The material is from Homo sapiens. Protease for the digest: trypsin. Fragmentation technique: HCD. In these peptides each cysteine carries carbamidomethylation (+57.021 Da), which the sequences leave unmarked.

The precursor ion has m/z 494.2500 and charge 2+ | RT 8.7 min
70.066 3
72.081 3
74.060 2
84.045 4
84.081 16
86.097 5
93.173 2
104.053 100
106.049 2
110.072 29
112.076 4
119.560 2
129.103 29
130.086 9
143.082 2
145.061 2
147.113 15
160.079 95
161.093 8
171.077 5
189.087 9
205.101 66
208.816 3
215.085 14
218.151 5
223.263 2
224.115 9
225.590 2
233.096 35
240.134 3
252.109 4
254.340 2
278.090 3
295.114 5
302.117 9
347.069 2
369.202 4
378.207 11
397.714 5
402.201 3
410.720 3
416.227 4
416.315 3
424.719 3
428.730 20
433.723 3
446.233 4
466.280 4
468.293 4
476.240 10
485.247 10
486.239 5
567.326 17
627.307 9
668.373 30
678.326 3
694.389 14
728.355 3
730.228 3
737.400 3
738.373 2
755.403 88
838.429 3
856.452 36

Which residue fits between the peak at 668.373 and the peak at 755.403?
A difference of 87.030 is observed; it matches serine (S), residue mass 87.032.

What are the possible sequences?
1. MTSTTRYK (0.99)

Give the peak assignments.
74.060 T immonium; 84.081 K-NH3 immonium; 104.053 M immonium; 129.103 y1-H2O; 130.086 y1-NH3; 147.113 y1; 161.093 int(TS-CO); 171.077 int(TS-H2O); 189.087 int(TS); 205.101 a2; 215.085 b2-H2O; 233.096 b2; 302.117 b3-H2O; 369.202 y6-H2O++; 378.207 y6++; 428.730 y7++; 466.280 y3; 485.247 precursor-H2O++; 567.326 y4; 668.373 y5; 678.326 b6; 737.400 y6-H2O; 738.373 y6-NH3; 755.403 y6; 856.452 y7

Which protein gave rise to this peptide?
Pre-mRNA-processing factor 40 homolog A (PRPF40A, O75400), residues 477 to 484.

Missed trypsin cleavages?
Missed after R6; count 1.

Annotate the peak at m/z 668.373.
m/z 668.373 corresponds to y5, i.e. the last 5 residues (TTRYK), charge 1+.

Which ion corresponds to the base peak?
The peak at m/z 104.053 comes from M immonium, that is, the immonium ion of methionine.